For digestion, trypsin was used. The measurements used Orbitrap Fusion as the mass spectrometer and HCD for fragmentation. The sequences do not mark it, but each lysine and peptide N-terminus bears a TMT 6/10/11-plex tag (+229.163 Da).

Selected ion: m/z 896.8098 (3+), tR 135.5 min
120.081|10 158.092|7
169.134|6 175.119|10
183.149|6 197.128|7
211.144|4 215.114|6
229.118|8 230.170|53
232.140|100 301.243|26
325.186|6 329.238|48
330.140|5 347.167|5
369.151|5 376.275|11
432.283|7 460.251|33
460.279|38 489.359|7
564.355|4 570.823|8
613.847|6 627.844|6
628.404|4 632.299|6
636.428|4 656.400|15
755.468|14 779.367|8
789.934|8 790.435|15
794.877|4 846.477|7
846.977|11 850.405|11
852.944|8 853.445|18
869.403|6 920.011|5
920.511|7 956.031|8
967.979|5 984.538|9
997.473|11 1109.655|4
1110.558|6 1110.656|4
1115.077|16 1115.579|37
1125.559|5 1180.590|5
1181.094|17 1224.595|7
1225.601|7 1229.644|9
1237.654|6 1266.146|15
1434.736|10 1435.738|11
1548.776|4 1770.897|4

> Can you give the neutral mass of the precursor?
A neutral mass of 2687.408 Da follows from (m/z − 1.00728) × 3.

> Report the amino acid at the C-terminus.
Arginine (R).

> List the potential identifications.
VMPVVGGDRNPLNLFAFGDIDGR (almost certain, 99%)

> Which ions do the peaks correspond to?
ion	m/z
F immonium	120.08
y1-NH3	158.09
internal PV-CO	169.13
y1	175.12
internal PL-CO	183.15
internal PV	197.13
internal PL	211.14
y2-NH3	215.11
internal DI	229.12
tag ion	230.17
y2	232.14
a1	301.24
internal NPL	325.19
b1	329.24
y3-NH3	330.14
y3	347.17
a2	432.28
y4	460.25
b2	460.28
b9 2+	570.82
b10 2+	627.84
a4	628.40
y6	632.30
b4	656.40
b5	755.47
y7	779.37
b13 2+	789.93
b13 2+ M+1	790.44
b14 2+	846.48
b14 2+ M+1	846.98
y8	850.41
y15 2+	852.94
b15 2+	920.01
b15 2+ M+1	920.51
b8	984.54
y9	997.47
y10	1110.56
b19 2+	1115.08
b19 2+ M+1	1115.58
y22 2+	1180.59
y11	1224.60
y11 M+1	1225.60
b10-NH3	1237.65
y13	1434.74
y13 M+1	1435.74
y14	1548.78

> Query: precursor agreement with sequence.
m/z calculated: 896.8092. Resulting error: +0.7 ppm.

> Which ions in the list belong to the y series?
y1, y2, y3, y4, y6, y7, y8, y9, y10, y11, y13, y14, y15 and y22.